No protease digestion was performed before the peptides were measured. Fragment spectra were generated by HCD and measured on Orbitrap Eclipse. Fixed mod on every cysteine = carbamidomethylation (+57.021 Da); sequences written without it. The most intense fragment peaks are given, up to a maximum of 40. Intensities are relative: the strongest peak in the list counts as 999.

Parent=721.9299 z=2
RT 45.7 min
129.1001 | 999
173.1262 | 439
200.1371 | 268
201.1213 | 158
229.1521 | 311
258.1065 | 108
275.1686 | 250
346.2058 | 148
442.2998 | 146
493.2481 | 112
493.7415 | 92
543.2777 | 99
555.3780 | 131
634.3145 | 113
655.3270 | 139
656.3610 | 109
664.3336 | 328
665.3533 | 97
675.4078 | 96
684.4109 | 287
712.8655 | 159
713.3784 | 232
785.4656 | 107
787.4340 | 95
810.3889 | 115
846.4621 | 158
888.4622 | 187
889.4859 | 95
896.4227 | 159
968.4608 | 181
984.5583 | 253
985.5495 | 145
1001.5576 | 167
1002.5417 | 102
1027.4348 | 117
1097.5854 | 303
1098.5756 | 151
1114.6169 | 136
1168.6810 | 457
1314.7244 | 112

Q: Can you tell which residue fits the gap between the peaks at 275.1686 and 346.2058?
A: A gap of 71.0372 fits alanine (A), residue mass 71.0371.

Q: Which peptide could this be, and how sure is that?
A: KSILLTEQALAKAG [99%]

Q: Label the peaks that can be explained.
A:
275.1686	y3
346.2058	y4
442.2998	b4
555.3780	b5
675.4078	b13-H2O++
684.4109	b13++
785.4656	b7
787.4340	y8
888.4622	y9
984.5583	b9
1001.5576	y10
1114.6169	y11
1168.6810	b11
1314.7244	y13

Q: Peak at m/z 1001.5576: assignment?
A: What appears at m/z 1001.5576 is y10, namely the last 10 residues (LTEQALAKAG), charge 1+.

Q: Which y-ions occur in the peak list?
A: y3, y4, y8, y9, y10, y11 and y13.

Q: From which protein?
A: Extracellular glycoprotein lacritin (LACRT, Q9GZZ8), residues 90 to 103.

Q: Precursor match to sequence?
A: theoretical_mz=721.9325; error=-3.6 ppm.